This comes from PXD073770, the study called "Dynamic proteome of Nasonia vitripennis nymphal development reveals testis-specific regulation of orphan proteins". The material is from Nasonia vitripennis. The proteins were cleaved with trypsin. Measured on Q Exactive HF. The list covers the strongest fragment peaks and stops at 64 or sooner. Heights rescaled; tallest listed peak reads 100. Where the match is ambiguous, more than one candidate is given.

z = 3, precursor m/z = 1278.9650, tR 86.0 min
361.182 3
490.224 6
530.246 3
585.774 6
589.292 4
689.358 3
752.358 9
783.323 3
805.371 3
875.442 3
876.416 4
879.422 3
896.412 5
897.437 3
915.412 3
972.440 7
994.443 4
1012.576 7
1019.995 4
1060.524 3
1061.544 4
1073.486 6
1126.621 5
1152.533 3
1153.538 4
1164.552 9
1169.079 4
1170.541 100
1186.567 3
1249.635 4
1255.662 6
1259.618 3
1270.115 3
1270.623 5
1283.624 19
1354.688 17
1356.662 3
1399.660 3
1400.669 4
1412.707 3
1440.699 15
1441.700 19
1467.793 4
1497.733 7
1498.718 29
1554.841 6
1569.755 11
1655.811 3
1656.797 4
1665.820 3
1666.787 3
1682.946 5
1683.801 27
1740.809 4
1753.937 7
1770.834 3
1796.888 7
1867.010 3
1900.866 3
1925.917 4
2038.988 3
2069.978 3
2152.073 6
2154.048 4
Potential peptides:
#1 TDETYIRDGLIYGWGGQLLNAGSALPTGYYVEEGR (0.99)
PTMs: none; Formula: C172H256N44O56; Explained intensity: 72%; Bonds covered: 22 of 34; Precursor neutral mass: 3833.873 Da
Interpreted peaks:
* 1170.541 = y10
* 1498.718 = y14
* 1683.801 = b14
* 1283.624 = y11
* 1441.700 = y13
* 1440.699 = b12
* 1569.755 = y15
* 752.358 = y6
* 1164.552 = b10
* 1796.888 = y17
* 1497.733 = b13
* 972.440 = y8
* 2152.073 = b19
* 585.774 = y10++
* 1073.486 = y9
* 490.224 = y4
* 1270.623 = y24-H2O++
* 589.292 = y5
* 1925.917 = b17
* 1169.079 = b21++
* 1740.809 = b15
* 1153.538 = y10-H2O 13C
* 994.443 = b8
* 1019.995 = b18++
* 2038.988 = b18
* 1152.533 = y10-H2O
* 361.182 = y3
* 879.422 = b7
* 1259.618 = b11-H2O
* 1666.787 = b14-NH3
* 1655.811 = a14
* 1412.707 = y27-NH3++
* 915.412 = y7
Likely co-fragmented peptide: AEEYAQLAQSIVENPLLNGETIR, 2+, precursor 1279.65. Ions: y6 689.358, b7 805.371, y9 1012.576, y10 1126.621, y11 1255.662, y14 1554.841, y16 1753.937